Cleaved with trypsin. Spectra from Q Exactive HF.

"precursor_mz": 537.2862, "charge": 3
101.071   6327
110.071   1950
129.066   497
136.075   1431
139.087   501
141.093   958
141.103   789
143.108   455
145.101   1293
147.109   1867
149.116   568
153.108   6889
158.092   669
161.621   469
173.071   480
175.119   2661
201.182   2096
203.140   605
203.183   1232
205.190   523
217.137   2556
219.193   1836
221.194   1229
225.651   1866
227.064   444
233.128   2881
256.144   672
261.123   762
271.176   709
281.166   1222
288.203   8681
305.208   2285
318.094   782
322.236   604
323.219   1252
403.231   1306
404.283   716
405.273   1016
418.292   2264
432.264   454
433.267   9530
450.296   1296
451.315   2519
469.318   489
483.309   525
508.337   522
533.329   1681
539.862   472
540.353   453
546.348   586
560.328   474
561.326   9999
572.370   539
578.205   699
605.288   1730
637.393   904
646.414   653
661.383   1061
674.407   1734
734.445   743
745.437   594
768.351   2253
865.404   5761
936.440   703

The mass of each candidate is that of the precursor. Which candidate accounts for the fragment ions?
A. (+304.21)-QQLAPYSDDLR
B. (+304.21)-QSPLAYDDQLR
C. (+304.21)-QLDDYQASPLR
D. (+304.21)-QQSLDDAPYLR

A. How many b and y ions match? 10 for A, 3 for B, 5 for C and 4 for D.

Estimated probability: 99%
Explained peaks:
175.119  y1 +R
288.203  y2 +L
403.231  y3 +D
605.288  y5 +SD
768.351  y6 +Y
865.404  y7 +P
936.440  y8 +A
433.267  b1 +(+304.21)-Q
561.326  b2 +Q
674.407  b3 +L
158.092  y1-NH3
271.176  y2-NH3
405.273  a1
533.329  a2
646.414  a3
233.128  int PY-CO
261.123  int PY
318.094  int SDD
578.205  int PYSDD
101.071  Imm-Q
136.075  Imm-Y